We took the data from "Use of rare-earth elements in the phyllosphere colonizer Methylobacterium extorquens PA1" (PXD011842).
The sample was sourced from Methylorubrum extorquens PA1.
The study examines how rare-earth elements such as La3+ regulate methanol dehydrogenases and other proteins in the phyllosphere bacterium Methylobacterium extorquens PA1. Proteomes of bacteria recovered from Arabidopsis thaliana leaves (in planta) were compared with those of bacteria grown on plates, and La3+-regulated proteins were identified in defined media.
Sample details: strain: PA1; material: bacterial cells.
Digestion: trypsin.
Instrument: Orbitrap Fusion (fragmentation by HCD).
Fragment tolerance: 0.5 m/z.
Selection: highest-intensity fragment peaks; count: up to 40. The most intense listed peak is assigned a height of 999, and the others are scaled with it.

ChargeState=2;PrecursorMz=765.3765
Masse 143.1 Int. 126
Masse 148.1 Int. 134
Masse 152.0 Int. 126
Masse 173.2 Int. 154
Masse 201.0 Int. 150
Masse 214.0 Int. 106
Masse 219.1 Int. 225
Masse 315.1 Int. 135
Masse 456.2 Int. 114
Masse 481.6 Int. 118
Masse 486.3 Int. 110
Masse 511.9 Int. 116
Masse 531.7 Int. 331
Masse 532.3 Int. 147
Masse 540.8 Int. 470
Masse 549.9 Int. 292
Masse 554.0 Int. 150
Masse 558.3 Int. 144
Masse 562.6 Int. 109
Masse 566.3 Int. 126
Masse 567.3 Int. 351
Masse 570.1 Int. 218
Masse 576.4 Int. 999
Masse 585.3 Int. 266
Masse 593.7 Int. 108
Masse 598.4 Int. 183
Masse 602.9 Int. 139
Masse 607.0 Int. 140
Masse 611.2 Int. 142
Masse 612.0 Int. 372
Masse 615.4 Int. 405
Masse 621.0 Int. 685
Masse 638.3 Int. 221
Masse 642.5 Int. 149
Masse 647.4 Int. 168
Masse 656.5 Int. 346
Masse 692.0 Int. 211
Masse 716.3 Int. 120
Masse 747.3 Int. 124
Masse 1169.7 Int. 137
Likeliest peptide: TVEREPPSTTAAAAE, 0.99
Modified residues: none; Chemical formula: C63H104N18O26; Calculated monoisotopic mass: 1528.7369 Da; Matched intensity: 37%; Bond coverage: 8 of 14; From protein: Trehalose-6-phosphate synthase (otsA, A0A1S1P7S5); Position in protein: 460-474
Fragment ions: [(148.1, "y(1)"), (173.2, "a(2)"), (201.0, "b(2)"), (219.1, "y(2)"), (486.3, "b(4)"), (549.9, "b(10)(2+)"), (585.3, "b(11)(2+)"), (598.4, "b(5)-17"), (615.4, "b(5)"), (621.0, "b(12)(2+)"), (656.5, "b(13)(2+) or y(13)-18(2+)"), (692.0, "b(14)(2+)"), (1169.7, "b(11)")]